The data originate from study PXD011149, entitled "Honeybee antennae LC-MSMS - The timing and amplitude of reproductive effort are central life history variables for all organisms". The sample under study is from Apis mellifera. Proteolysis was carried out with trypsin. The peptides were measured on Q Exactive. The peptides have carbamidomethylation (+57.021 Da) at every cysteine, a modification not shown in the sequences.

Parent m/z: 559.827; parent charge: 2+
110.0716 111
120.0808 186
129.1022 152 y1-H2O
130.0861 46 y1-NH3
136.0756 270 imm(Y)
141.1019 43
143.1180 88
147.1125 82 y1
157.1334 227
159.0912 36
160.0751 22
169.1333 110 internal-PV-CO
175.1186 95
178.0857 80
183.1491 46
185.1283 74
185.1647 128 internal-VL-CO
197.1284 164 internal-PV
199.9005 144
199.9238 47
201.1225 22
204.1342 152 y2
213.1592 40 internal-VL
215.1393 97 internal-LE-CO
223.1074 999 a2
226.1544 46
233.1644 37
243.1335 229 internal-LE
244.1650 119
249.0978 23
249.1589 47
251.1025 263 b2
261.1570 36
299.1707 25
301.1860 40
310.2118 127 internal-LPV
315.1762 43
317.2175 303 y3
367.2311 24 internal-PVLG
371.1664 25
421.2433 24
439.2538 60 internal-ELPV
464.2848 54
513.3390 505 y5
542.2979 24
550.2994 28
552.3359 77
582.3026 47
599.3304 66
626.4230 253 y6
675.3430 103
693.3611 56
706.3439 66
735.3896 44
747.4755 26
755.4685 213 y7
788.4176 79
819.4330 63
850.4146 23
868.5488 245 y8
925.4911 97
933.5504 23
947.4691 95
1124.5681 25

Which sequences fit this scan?
SYLELPVLGK, high, 99%